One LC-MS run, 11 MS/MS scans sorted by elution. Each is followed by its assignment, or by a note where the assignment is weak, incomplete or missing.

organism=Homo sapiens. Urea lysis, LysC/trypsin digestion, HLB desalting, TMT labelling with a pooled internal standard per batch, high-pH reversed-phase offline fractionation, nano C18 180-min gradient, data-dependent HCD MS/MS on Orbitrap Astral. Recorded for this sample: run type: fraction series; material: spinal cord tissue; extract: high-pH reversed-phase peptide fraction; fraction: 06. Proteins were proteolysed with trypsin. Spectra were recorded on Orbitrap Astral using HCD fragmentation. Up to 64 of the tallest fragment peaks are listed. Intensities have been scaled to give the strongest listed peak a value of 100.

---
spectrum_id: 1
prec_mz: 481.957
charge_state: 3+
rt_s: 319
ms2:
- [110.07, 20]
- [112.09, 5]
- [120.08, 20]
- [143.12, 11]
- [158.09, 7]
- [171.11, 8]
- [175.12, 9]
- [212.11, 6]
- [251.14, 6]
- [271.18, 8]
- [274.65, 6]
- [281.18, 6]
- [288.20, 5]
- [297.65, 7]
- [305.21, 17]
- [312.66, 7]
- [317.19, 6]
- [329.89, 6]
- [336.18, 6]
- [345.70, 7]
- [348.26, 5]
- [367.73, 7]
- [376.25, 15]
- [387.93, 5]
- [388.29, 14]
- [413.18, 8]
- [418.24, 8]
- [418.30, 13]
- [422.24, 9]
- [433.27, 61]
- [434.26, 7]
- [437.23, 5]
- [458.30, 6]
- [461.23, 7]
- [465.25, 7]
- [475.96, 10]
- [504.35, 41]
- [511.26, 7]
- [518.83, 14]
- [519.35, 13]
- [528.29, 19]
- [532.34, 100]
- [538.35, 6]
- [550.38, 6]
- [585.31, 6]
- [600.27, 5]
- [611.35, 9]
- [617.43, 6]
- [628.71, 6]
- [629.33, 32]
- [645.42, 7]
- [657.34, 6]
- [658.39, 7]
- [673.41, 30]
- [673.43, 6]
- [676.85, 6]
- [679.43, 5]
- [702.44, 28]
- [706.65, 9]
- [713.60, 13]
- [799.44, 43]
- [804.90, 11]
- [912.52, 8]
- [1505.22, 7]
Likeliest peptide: [+304.2071]-AGVIGLTQT[-18.0106]AAR (uncertain) / [+304.2071]-AGVIGLT[-18.0106]QTAAR (outside chance)
These differ only in where the modification sits.
Fragment ions for the leading candidate: 112.09 = imm(R-NH3), 143.12 = internal IG-CO, 158.09 = y1-NH3, 171.11 = internal IG, 175.12 = y1, 305.21 = cleaved tag, 317.19 = y3, 348.26 = a1, 376.25 = b1, 433.27 = b2, 475.96 = parent-H2O^3, 504.35 = a3, 511.26 = y5-NH3, 528.29 = y5, 532.34 = b3, 617.43 = a4, 629.33 = y6, 645.42 = b4, 702.44 = b5, 799.44 = y8, 912.52 = y9

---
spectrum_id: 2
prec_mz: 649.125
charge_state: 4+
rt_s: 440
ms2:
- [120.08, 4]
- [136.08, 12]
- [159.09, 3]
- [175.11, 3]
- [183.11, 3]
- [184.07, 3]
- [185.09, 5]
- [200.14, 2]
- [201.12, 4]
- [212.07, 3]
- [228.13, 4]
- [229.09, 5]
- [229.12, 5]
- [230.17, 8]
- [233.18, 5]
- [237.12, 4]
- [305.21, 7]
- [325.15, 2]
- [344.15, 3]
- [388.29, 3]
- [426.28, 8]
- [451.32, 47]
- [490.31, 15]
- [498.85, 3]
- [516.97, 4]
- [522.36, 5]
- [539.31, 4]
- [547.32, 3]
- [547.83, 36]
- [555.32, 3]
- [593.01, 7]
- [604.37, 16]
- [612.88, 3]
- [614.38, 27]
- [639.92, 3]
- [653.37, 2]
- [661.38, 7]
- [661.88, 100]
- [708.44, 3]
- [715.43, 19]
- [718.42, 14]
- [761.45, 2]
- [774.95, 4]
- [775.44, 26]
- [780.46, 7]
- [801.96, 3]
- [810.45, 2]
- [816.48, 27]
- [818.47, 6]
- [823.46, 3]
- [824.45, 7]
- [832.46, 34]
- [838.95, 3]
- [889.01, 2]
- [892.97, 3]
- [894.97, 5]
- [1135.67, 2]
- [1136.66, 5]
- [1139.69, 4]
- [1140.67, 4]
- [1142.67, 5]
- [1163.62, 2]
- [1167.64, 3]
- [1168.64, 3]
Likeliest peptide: [+304.2071]-NK[+304.2071]QDLDINNITTYK[+304.2071] via the M+1 peak (secure)
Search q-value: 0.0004
Taxon: Homo sapiens
Order not fixed by the main ion series: N1-K2
Fragment ions: 136.08 = imm(Y), 200.14 = internal IN-CO, 201.12 = internal DL-CO, 228.13 = internal IN, 229.09 = internal NN, 229.12 = internal DL, 305.21 = cleaved tag, 344.15 = internal DLD, 426.28 = b2^2, 451.32 = y1, 490.31 = b3^2, 539.31 = b4-NH3^2, 547.83 = b4^2, 604.37 = b5^2, 614.38 = y2, 653.37 = b6-NH3^2, 661.88 = b6^2, 715.43 = y3, 718.42 = b7^2, 775.44 = b8^2, 816.48 = y4, 823.46 = b9-H2O^2, 832.46 = b9^2, 889.01 = b10^2

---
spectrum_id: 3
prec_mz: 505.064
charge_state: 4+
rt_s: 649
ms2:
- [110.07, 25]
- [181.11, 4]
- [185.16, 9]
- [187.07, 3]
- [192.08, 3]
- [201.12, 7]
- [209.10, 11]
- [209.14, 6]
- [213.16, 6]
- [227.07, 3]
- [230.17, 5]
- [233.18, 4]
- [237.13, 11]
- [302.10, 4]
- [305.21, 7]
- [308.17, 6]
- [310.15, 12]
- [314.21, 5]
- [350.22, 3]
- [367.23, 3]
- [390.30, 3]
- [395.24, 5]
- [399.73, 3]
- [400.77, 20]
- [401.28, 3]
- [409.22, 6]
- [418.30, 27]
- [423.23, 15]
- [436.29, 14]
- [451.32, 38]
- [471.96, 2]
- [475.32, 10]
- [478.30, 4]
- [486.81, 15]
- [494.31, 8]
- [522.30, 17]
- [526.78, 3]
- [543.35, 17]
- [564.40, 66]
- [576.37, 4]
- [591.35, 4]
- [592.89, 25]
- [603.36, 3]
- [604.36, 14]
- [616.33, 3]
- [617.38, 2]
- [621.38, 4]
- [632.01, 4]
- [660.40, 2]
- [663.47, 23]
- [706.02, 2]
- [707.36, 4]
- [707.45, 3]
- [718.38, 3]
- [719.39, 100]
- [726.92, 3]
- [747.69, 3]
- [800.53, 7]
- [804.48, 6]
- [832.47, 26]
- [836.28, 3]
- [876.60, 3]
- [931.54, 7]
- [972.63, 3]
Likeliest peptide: [+304.2071]-LGEDIVITAHVLK[+304.2071] via the M+1 peak (secure)
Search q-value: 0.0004
Taxon: Homo sapiens
Order not fixed by the main ion series: none
Fragment ions: 110.07 = imm(H), 181.11 = internal AH-CO, 185.16 = internal IV-CO, 187.07 = internal GE, 209.10 = internal AH, 209.14 = internal HV-CO, 213.16 = internal IV, 237.13 = internal HV, 302.10 = internal GED, 305.21 = cleaved tag, 308.17 = internal AHV, 310.15 = internal TAH, 314.21 = internal VIT, 350.22 = internal HVL, 390.30 = a1, 400.77 = y4^2, 409.22 = internal TAHV, 418.30 = b1, 423.23 = internal ITAH, 436.29 = y5^2, 451.32 = y1, 475.32 = b2, 478.30 = y6-NH3^2, 486.81 = y6^2, 543.35 = y7^2, 564.40 = y2, 576.37 = a3, 592.89 = y8^2, 604.36 = b3, 663.47 = y3, 719.39 = b4, 726.92 = b11^2, 800.53 = y4, 804.48 = a5, 832.47 = b5, 931.54 = b6

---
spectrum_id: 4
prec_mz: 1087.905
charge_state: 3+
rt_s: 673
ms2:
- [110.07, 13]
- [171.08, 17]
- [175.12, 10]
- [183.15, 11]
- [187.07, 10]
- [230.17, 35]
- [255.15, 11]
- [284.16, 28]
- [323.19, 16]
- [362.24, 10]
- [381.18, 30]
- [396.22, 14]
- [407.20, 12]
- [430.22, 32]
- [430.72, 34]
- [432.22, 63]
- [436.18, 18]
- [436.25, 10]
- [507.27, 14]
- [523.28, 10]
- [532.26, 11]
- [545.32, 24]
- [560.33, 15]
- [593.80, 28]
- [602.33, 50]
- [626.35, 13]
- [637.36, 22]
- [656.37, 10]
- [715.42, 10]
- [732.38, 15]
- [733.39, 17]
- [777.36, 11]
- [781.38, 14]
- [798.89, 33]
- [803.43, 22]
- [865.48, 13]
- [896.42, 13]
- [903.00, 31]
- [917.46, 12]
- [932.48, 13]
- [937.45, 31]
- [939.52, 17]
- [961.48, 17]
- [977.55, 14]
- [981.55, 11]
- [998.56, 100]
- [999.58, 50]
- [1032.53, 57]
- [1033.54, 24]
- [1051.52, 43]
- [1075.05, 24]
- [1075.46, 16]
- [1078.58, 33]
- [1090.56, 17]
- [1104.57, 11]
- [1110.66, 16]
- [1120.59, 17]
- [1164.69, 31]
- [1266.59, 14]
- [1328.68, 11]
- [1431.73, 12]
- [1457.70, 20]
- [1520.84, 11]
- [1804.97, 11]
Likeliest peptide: [+304.2071]-GPSGEAGTAGPP[+15.9949]GTP[+15.9949]GPQGLLGAP[+15.9949]GILGLP[+15.9949]GSR (outside chance)
Fragment ions: 175.12 = y1, 284.16 = internal P[+15.9949]GI, 362.24 = b1, 396.22 = internal PQGL, 432.22 = y4, 602.33 = y6, 715.42 = y7, 732.38 = b5, 803.43 = b6, 903.00 = y19^2, 961.48 = b8, 981.55 = y10-NH3, 998.56 = y10, 1032.53 = b9, 1078.58 = y23-NH3^2, 1457.70 = b14, 1520.84 = y16-NH3, 1804.97 = y19

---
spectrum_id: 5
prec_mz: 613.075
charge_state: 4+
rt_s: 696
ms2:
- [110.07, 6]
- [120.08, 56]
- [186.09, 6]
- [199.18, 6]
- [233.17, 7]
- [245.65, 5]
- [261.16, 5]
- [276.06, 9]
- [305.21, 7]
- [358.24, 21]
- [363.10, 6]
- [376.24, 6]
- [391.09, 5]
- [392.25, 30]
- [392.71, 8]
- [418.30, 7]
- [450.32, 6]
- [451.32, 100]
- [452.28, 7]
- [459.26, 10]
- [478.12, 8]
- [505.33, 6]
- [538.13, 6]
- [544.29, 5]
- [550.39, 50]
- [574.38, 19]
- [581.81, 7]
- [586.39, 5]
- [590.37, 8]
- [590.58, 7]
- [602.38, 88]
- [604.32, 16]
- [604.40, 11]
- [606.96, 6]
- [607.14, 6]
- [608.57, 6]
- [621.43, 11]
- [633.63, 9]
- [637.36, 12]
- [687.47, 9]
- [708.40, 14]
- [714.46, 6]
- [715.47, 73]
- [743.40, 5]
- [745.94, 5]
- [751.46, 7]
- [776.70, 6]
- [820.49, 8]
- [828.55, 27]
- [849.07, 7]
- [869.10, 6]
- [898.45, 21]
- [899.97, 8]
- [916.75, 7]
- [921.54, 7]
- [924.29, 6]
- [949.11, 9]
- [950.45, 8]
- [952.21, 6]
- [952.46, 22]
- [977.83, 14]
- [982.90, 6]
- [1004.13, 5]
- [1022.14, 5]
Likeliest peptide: [+304.2071]-SPLIIFSDC[+57.0215]DM[+15.9949]NNAVK[+304.2071] via the M+1 peak (probable)
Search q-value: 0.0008
Taxon: Homo sapiens
Order not fixed by the main ion series: P2-L3, F6-N13
Fragment ions: 120.08 = imm(F), 186.09 = internal NA, 233.17 = internal IF-CO, 261.16 = internal IF, 276.06 = internal DC[+57.0215], 305.21 = cleaved tag, 363.10 = internal SDC[+57.0215], 391.09 = internal DC[+57.0215]D, 392.25 = b1, 451.32 = y1, 478.12 = internal SDC[+57.0215]D, 538.13 = internal DC[+57.0215]DM[+15.9949], 550.39 = y2, 574.38 = a3, 602.38 = b3, 604.40 = y3-NH3, 608.57 = parent-NH3^4, 621.43 = y3, 687.47 = a4, 715.47 = b4, 828.55 = b5

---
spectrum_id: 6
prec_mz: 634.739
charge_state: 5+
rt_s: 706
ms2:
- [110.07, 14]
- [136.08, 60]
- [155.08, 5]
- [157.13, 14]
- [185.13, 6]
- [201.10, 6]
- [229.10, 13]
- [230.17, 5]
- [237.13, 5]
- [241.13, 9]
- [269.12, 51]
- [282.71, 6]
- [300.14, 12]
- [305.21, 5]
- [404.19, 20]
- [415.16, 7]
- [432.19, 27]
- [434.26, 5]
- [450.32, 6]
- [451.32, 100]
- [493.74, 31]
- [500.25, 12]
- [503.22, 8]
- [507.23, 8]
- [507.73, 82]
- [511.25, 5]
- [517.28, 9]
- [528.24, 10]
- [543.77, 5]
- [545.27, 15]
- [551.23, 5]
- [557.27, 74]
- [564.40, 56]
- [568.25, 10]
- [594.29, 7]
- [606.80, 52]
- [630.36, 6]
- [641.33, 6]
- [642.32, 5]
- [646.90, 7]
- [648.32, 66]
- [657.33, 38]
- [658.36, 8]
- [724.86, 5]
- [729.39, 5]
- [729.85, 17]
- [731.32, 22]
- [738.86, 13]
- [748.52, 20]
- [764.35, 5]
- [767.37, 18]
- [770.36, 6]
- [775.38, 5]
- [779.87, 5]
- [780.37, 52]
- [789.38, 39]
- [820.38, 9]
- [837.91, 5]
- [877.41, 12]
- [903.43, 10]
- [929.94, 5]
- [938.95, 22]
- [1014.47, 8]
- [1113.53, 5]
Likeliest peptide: [+304.2071]-EC[+57.0215]PEGHVVTYTPMAPGNYLIAIK[+304.2071] via the M+1 peak (secure)
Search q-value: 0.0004
Taxon: Homo sapiens
Order not fixed by the main ion series: P3-E4, P15-L19, I20-A21
Fragment ions: 110.07 = imm(H), 136.08 = imm(Y), 155.08 = internal PG, 157.13 = internal IA-CO, 185.13 = internal IA, 201.10 = internal PM-CO, 229.10 = internal PM, 237.13 = internal HV, 269.12 = internal PGN, 282.71 = y2^2, 300.14 = internal PMA, 305.21 = cleaved tag, 432.19 = internal PGNY, 434.26 = b1, 451.32 = y1, 507.73 = b6^2, 545.27 = internal PGNYL, 557.27 = b7^2, 564.40 = y2, 568.25 = internal PMAPGN, 594.29 = b2, 606.80 = b8^2, 646.90 = y9^2, 648.32 = b9-H2O^2, 657.33 = b9^2, 658.36 = internal PGNYLI, 729.85 = b10-H2O^2, 738.86 = b10^2, 748.52 = y4, 780.37 = b11-H2O^2, 789.38 = b11^2, 820.38 = b4, 837.91 = b12^2, 877.41 = b5, 903.43 = b13^2, 929.94 = b14-H2O^2, 938.95 = b14^2, 1014.47 = b6, 1113.53 = b7

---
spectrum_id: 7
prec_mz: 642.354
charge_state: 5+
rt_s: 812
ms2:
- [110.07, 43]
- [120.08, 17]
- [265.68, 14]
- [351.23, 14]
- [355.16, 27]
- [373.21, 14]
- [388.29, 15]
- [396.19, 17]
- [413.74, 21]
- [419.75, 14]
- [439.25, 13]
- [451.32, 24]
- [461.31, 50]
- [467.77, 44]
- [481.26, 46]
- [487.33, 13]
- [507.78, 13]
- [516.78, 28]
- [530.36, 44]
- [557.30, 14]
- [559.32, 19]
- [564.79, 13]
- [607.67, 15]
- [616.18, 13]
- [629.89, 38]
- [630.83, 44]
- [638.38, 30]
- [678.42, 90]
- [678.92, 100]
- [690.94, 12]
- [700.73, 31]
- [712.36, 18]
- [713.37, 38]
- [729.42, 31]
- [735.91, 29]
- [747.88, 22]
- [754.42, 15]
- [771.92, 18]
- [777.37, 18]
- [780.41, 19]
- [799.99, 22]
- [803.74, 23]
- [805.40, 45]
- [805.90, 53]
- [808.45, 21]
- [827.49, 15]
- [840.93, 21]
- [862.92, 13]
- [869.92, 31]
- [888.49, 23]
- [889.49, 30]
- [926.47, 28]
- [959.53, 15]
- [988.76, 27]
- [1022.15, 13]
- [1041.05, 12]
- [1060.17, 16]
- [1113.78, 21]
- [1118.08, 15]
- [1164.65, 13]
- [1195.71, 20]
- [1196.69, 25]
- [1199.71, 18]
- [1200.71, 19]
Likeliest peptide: [+304.2071]-SFVWHALDYADELPK[+304.2071]PEQLAIR via the M+1 peak (secure)
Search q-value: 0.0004
Taxon: Homo sapiens
Order not fixed by the main ion series: S1-V3, W4-H5, L7-D8, E17-R22
Fragment ions: 110.07 = imm(H), 120.08 = imm(F), 355.16 = internal PEQ, 413.74 = y7^2, 481.26 = b5^2, 507.78 = b6-H2O^2, 516.78 = b6^2, 629.89 = y8^2, 630.83 = b8^2, 638.38 = b3, 678.42 = y9^2, 678.92 = y9^2 iso1, 712.36 = b9^2, 729.42 = y6, 747.88 = b10^2, 805.40 = b11^2, 805.90 = b11^2 iso1, 808.45 = y7-H2O, 869.92 = b12^2, 926.47 = b13^2

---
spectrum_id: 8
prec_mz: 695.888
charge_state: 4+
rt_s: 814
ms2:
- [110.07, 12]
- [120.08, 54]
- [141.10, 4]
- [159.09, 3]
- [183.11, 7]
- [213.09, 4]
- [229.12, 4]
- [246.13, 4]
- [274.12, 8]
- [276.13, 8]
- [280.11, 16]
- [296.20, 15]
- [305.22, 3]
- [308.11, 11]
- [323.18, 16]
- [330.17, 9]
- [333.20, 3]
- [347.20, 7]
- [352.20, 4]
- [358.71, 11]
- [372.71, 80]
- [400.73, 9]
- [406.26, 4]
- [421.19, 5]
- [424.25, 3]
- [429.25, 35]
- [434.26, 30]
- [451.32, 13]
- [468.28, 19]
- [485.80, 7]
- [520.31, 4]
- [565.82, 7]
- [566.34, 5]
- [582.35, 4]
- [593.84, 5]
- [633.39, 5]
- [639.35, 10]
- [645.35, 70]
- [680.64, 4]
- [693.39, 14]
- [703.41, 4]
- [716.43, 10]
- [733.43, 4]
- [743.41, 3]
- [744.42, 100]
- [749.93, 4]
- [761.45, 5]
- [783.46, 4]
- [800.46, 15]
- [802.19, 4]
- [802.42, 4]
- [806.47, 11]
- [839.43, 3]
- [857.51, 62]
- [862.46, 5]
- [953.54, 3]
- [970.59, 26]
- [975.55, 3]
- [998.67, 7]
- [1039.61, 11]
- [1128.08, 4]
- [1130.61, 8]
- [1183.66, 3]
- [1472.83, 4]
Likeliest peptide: [+304.2071]-YPQLFQVTLDVELQPHDK[+304.2071] via the M+2 peak (probable)
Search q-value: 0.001
Taxon: Homo sapiens
Order not fixed by the main ion series: P2-Q3, Q6-Q14
Fragment ions: 110.07 = imm(H), 120.08 = imm(F), 305.22 = cleaved tag, 352.20 = y3^2, 400.73 = y4^2, 451.32 = y1, 468.28 = b1, 566.34 = y2, 693.39 = b3, 703.41 = y3, 800.46 = y4, 806.47 = b4, 953.54 = b5

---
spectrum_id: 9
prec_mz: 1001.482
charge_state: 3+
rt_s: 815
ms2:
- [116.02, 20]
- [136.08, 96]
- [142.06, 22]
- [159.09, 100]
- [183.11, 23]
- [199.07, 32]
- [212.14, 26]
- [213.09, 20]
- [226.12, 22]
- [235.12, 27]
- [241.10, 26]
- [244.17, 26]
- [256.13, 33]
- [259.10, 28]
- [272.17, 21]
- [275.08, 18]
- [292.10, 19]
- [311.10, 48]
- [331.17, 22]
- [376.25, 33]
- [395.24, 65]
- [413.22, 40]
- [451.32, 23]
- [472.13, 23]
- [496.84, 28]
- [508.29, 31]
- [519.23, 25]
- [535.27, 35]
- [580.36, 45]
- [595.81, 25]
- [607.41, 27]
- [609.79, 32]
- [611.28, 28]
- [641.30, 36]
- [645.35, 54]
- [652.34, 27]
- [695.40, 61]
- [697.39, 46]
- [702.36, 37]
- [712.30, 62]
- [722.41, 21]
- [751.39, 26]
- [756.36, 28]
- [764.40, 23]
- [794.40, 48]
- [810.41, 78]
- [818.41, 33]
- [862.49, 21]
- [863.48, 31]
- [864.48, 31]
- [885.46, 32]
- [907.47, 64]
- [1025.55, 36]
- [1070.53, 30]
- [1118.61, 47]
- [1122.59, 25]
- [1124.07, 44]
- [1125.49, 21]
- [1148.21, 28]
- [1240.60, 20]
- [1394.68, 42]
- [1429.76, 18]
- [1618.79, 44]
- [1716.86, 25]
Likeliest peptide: [+304.2071]-WC[+57.0215]VLSGNC[+57.0215]ISYWTYPDDEK[+304.2071] via the M+1 peak (probable)
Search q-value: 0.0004
Taxon: Homo sapiens
Order not fixed by the main ion series: W1-L4, S5-I9, S10-T13
Fragment ions: 136.08 = imm(Y), 159.09 = imm(W), 241.10 = internal SGN-H2O, 259.10 = internal SGN, 451.32 = y1, 580.36 = y2, 695.40 = y3, 722.41 = a3, 810.41 = y4, 863.48 = b4, 864.48 = b4 iso1, 907.47 = y5, 1070.53 = y6, 1394.68 = b9

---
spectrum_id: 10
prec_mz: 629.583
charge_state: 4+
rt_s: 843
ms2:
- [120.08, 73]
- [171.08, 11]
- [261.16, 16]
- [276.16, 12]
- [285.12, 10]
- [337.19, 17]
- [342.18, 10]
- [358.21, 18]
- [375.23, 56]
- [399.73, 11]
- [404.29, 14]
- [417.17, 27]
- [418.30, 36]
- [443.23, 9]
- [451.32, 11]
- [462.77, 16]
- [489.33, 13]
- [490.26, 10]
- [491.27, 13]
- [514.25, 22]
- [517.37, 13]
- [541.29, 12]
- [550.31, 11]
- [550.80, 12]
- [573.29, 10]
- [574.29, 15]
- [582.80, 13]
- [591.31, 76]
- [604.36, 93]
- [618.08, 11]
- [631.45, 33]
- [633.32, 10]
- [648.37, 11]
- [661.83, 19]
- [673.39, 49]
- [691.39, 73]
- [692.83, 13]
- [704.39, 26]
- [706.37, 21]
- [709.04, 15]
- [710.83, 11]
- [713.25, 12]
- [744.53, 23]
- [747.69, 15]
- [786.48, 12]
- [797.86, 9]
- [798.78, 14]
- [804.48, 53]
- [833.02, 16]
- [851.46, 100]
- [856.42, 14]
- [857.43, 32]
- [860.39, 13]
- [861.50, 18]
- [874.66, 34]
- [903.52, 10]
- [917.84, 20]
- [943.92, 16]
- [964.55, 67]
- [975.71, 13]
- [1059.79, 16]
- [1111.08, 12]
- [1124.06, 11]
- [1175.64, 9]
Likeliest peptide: [+304.2071]-IADSIGC[+57.0215]STNNILFLTDVTR via the M+1 peak (probable)
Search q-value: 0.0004
Taxon: Homo sapiens
Order not fixed by the main ion series: C7-I12, T19-R20
Fragment ions: 120.08 = imm(F), 261.16 = internal LF, 276.16 = y2, 342.18 = internal NNI, 358.21 = y3-NH3, 375.23 = y3, 417.17 = internal STNN, 418.30 = b1, 489.33 = b2, 490.26 = y4, 573.29 = y5-H2O, 574.29 = y5-NH3, 591.31 = y5, 604.36 = b3, 691.39 = b4, 704.39 = y6, 804.48 = b5, 851.46 = y7, 861.50 = b6, 964.55 = y8

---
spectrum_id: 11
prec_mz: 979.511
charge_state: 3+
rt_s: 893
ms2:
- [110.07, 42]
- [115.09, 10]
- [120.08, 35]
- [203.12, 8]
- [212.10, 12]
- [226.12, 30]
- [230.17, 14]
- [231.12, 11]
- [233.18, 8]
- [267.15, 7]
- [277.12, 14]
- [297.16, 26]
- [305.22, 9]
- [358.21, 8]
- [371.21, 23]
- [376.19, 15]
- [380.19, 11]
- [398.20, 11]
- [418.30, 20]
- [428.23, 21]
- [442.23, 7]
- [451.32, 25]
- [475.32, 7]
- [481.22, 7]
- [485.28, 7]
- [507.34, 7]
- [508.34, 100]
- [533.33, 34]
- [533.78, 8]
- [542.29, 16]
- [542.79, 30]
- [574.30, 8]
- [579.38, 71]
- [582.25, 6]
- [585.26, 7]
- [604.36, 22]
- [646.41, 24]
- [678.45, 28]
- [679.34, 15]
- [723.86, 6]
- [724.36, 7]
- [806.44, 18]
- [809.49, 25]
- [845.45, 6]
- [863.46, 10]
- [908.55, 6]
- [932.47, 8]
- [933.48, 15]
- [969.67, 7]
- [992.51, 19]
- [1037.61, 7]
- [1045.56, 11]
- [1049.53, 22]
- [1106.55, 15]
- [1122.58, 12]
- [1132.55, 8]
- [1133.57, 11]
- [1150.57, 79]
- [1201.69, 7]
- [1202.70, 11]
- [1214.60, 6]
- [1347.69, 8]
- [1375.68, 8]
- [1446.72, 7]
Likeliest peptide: [+304.2071]-LDIC[+57.0215]GEGTPQATGFFEVMVAGK[+304.2071] via the M+1 peak (secure)
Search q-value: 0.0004
Taxon: Homo sapiens
Order not fixed by the main ion series: P9-Q10, T12-F15
Fragment ions: 120.08 = imm(F), 203.12 = internal VM-CO, 226.12 = internal PQ, 231.12 = internal VM, 277.12 = internal FE, 297.16 = internal PQA, 305.22 = cleaved tag, 376.19 = internal FEV, 398.20 = internal TPQA, 418.30 = b1, 451.32 = y1, 508.34 = y2, 533.33 = b2, 579.38 = y3, 646.41 = b3, 678.45 = y4, 806.44 = b4, 809.49 = y5, 845.45 = b5-H2O, 863.46 = b5, 908.55 = y6, 992.51 = b6, 1037.61 = y7, 1049.53 = b7, 1122.58 = a8, 1132.55 = b8-H2O, 1133.57 = b8-H2O iso1, 1150.57 = b8, 1347.69 = a10, 1375.68 = b10, 1446.72 = b11